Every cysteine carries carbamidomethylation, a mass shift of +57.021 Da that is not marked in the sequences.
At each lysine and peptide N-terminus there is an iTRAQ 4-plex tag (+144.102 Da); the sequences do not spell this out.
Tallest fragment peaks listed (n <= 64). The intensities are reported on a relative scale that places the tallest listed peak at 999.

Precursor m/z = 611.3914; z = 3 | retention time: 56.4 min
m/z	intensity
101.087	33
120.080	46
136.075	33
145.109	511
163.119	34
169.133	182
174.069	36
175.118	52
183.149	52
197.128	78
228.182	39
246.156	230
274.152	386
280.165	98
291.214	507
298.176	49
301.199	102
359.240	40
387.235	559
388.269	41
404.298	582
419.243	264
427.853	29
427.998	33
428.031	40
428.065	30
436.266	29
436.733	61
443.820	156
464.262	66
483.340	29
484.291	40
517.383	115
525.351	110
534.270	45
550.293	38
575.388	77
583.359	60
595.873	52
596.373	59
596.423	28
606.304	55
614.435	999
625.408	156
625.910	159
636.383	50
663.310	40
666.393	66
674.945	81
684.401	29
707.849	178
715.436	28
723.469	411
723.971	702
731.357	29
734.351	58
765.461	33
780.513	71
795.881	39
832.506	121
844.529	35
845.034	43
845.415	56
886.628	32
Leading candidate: EIPVTVYKPIIK
Assignment confidence: near certain, 99%
PTMs: only the fixed ones | Molecular formula: C80[13C]9H150N17[15N]3O20 | Matched intensity: 78% | Bonds covered: 11 of 11 | Protein: Isoform 2 of Periostin (POSTN, Q15063-2) | Protein positions: 663-674 | Neutral mass: 1831.152 Da | Residues whose order the peaks leave open: none
Matched peaks:
* 136.075 = imm. Y
* 145.109 = whole tag
* 169.133 = int. PV-CO
* 197.128 = int. PV
* 246.156 = a1
* 274.152 = b1
* 280.165 = int. PVT-H2O
* 291.214 = y1
* 298.176 = int. PVT
* 359.240 = a2
* 387.235 = b2
* 404.298 = y2
* 436.266 = int. YK
* 443.820 = y5^2
* 483.340 = int. KPI
* 484.291 = b3
* 517.383 = y3
* 525.351 = y6^2
* 583.359 = b4
* 596.423 = y4-H2O
* 614.435 = y4
* 625.408 = y8^2
* 625.910 = y8^2 isotope
* 636.383 = int. TVYK
* 666.393 = b5-H2O
* 674.945 = y9^2
* 684.401 = b5
* 723.469 = y10^2
* 723.971 = y10^2 isotope
* 765.461 = b6-H2O
* 832.506 = int. PVTVYK
* 886.628 = y5

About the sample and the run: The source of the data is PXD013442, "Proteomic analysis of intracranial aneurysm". Derived from Homo sapiens. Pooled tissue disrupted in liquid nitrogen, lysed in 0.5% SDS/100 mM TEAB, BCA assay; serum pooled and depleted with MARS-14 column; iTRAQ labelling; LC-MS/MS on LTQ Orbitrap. Experimental condition: material: brain vessel tissue; groups in itraq mix: control and three intracranial aneurysm subgroups (pooled). Proteins were proteolysed with trypsin. Spectra were recorded on LTQ Orbitrap using HCD fragmentation.